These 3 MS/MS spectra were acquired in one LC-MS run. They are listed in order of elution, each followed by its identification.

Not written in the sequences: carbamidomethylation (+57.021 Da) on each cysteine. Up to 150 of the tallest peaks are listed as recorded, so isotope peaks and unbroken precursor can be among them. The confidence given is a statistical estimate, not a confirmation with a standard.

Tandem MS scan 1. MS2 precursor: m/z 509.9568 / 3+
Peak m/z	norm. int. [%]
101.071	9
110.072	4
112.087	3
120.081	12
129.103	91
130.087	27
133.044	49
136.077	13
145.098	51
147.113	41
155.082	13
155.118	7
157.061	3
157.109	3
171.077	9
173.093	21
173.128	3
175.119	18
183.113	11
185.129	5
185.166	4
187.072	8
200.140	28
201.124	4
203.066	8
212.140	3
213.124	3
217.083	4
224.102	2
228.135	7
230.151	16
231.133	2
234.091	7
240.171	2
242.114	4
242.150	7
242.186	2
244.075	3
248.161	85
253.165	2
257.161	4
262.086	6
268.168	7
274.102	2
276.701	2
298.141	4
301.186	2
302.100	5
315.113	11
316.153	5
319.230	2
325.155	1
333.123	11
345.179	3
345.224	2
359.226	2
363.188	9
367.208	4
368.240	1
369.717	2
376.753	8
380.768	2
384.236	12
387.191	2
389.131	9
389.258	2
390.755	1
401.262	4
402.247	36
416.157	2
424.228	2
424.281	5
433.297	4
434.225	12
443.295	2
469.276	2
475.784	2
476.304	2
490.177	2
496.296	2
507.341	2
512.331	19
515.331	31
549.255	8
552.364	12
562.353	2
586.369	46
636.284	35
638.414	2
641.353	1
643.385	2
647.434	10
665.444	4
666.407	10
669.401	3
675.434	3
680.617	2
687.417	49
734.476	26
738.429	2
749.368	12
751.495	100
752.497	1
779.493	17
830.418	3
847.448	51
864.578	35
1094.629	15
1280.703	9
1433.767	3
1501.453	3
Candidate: NLRKPGILSDADTK
Estimated probability: 99%
Elemental formula: C65H114N20O22 | Protein match: Large ribosomal subunit protein bL35 (rpmI, A0A0B7H2W3)
Assignments: 147.11 -> y1; 248.16 -> y2; 363.19 -> y3; 434.23 -> y4; 549.26 -> y5; 636.28 -> y6; 749.37 -> y7; 228.14 -> b2; 384.24 -> b3; 512.33 -> b4; 666.41 -> b6; 779.49 -> b7; 1094.63 -> b10; 1280.70 -> b12; 129.10 -> y1-H2O; 130.09 -> y1-NH3; 230.15 -> y2-H2O; 231.13 -> y2-NH3; 345.18 -> y3-H2O; 173.09 -> y3-H2O++; 367.21 -> b3-NH3; 200.14 -> a2; 638.41 -> a6; 751.50 -> a7; 268.17 -> PGI internal; 274.10 -> SDA internal; 298.14 -> LSD-H2O internal; 302.10 -> DAD internal; 316.15 -> LSD internal; 387.19 -> LSDA internal; 389.13 -> SDAD internal; 112.09 -> immonium R-NH3; 752.50 -> a7 isotope
Probably mixed in: TACTALGAVR, charge 2, m/z 510.27; its peaks: 175.12 -> y1; 333.12 -> b3; 345.22 -> y3; 402.25 -> y4; 515.33 -> y5; 586.37 -> y6; 687.42 -> y7; 847.45 -> y8

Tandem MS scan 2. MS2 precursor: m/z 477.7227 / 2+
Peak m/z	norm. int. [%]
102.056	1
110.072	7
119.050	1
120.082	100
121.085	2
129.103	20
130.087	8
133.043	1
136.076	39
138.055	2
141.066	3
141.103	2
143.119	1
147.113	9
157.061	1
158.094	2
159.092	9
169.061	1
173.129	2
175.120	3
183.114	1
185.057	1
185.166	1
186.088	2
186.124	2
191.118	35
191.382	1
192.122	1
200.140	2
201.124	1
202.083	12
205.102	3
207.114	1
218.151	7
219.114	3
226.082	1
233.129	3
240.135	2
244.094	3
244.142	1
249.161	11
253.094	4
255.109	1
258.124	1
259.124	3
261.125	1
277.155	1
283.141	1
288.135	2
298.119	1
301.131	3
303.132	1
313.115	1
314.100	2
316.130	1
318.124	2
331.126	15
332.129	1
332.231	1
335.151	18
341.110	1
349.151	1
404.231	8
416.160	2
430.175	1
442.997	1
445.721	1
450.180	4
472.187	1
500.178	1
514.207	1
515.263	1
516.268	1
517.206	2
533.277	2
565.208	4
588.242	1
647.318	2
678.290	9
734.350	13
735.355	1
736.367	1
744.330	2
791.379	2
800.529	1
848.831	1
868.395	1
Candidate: YLIDDCR
Estimated probability: 99%
Elemental formula: C40H63N11O14S | Protein match: Glycoside hydrolase (FUT82_05255, A0A0B7GQ98)
Assignments: 175.12 -> y1; 335.15 -> y2; 450.18 -> y3; 565.21 -> y4; 678.29 -> y5; 791.38 -> y6; 277.16 -> b2; 158.09 -> y1-NH3; 318.12 -> y2-NH3; 249.16 -> a2; 133.04 -> immonium C(cam); 136.08 -> immonium Y
Probably mixed in: AFSNEWAK, charge 2, m/z 476.73; its peaks: 147.11 -> y1; 218.15 -> y2; 219.11 -> b2; 404.23 -> y3; 533.28 -> y4; 647.32 -> y5; 734.35 -> y6

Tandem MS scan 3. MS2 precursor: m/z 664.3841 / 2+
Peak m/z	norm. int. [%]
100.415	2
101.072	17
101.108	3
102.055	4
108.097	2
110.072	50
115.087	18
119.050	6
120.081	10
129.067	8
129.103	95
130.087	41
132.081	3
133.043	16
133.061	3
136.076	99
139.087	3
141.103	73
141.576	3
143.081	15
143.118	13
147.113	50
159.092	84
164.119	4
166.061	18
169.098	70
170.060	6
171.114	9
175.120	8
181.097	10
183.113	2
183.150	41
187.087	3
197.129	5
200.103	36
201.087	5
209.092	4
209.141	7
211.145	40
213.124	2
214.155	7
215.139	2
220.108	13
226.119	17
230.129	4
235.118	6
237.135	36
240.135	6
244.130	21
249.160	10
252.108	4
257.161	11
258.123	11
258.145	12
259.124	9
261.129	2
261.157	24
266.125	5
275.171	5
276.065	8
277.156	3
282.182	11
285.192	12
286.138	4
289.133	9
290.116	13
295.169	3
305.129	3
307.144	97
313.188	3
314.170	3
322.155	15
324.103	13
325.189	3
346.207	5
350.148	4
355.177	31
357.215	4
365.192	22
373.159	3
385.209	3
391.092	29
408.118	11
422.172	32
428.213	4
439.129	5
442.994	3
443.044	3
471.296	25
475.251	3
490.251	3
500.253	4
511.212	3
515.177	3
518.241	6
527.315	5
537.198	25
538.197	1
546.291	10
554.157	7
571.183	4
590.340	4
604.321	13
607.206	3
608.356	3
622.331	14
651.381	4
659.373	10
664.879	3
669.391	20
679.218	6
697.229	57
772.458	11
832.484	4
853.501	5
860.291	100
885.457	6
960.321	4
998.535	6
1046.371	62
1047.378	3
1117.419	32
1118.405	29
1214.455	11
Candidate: AAGLDKIIAEAQK
Estimated probability: 90%
Elemental formula: C58H102N16O19
Assignments: 147.11 -> y1; 275.17 -> y2; 346.21 -> y3; 475.25 -> y4; 546.29 -> y5; 659.37 -> y6; 772.46 -> y7; 143.08 -> b2; 200.10 -> b3; 313.19 -> b4; 428.21 -> b5; 669.39 -> b7; 853.50 -> b9; 129.10 -> y1-H2O; 130.09 -> y1-NH3; 257.16 -> y2-H2O; 258.15 -> y2-NH3; 651.38 -> b7-H2O; 115.09 -> a2; 285.19 -> a4; 101.07 -> immonium Q; 101.11 -> immonium K; 102.06 -> immonium E
Probably mixed in: IPAWYCDDCK, charge 2, m/z 664.28; its peaks: 211.15 -> b2; 282.18 -> b3; 307.14 -> y2; 422.17 -> y3; 537.20 -> y4; 697.23 -> y5; 860.29 -> y6; 1046.37 -> y7; 1214.46 -> y9

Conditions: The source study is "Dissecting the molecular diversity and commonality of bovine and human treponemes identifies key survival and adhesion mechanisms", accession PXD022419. Cleavage enzyme: trypsin. For these measurements the instrument was Q Exactive.